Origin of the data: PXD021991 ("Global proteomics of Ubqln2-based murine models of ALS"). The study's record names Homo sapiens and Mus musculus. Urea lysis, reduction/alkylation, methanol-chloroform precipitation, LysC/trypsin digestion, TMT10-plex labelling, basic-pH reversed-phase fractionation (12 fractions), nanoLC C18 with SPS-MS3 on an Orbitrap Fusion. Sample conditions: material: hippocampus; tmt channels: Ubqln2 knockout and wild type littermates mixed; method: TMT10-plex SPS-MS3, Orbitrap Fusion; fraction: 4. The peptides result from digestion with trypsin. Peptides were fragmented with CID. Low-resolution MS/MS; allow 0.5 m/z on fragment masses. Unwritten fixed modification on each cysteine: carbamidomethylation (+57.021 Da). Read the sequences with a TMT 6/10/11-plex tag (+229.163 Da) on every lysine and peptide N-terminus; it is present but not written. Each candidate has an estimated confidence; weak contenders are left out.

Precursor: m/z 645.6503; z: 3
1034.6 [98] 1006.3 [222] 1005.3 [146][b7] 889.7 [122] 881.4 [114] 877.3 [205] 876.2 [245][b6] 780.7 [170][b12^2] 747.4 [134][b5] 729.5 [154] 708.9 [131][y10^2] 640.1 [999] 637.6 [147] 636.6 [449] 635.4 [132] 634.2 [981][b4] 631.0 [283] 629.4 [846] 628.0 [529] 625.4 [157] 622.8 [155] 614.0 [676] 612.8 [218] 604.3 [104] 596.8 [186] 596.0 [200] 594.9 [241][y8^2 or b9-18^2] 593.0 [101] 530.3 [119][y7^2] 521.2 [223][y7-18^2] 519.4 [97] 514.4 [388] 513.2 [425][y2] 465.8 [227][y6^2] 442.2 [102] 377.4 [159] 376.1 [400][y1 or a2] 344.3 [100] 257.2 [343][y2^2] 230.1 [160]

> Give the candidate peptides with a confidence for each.
SSDDLEENSSEHK, 0.99

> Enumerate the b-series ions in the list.
b4, b5, b6, b7 and b12.

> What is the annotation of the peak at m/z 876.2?
At m/z 876.2: b6, corresponding to the first 6 residues (SSDDLE), charge 1+.

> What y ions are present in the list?
y2, y6, y7 and y10.

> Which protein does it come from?
Calmin (Clmn, Q8C5W0, Mus musculus), residues 905 to 917.